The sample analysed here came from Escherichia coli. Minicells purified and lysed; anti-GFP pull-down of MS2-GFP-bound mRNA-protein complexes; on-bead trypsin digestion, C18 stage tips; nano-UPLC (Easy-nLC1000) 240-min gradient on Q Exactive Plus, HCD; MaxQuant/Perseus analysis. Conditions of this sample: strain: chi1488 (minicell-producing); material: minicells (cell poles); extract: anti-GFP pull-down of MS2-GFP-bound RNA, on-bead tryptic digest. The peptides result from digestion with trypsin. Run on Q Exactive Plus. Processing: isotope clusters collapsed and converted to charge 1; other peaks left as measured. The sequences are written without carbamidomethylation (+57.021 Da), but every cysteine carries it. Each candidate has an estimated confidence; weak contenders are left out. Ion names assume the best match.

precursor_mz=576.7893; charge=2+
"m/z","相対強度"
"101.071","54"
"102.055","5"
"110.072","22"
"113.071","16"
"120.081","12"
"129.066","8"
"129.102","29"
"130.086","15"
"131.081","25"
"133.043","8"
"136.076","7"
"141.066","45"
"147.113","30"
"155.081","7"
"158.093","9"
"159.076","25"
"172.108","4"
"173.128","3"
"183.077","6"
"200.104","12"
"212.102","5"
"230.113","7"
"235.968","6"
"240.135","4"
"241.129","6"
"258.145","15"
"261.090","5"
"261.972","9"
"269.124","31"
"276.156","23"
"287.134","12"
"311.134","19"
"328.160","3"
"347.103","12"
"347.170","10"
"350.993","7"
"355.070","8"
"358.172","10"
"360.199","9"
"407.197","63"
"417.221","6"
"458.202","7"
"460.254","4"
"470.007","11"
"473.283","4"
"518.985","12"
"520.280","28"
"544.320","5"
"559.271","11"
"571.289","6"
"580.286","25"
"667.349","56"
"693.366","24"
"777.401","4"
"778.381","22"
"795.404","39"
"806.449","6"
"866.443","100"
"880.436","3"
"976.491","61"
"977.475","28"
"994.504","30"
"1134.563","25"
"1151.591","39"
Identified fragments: 147.113 is y1 +K | 276.156 is y2 +E | 407.197 is y3 +M | 520.280 is y4 +I | 667.349 is y5 +F | 795.404 is y6 +Q | 866.443 is y7 +A | 994.504 is y8 +Q | 159.076 is b2 +GT | 287.134 is b3 +Q | 358.172 is b4 +A | 129.102 is y1-H2O | 130.086 is y1-NH3 | 258.145 is y2-H2O | 777.401 is y6-H2O | 778.381 is y6-NH3 | 976.491 is y8-H2O | 977.475 is y8-NH3 | 141.066 is b2-H2O | 269.124 is b3-H2O | 131.081 is a2 | 172.108 is internal-QA-CO | 200.104 is internal-QA | 212.102 is internal-TQ-H2O | 230.113 is internal-TQ | 261.090 is internal-ME | 328.160 is internal-QAQ | 347.170 is internal-AQF | 460.254 is internal-AQFI | 101.071 is immonium Q | 102.055 is immonium E | 120.081 is immonium F
Interpretation: GTQAQFIMEK (confidence 99%)
Formula: C50H81N13O16S | Precursor error: -0.4 ppm | Explained intensity: 70% | Protein match: Adenylate kinase (adk, P69442) | Protein positions: 14-23 | Neutral mass: 1151.564 Da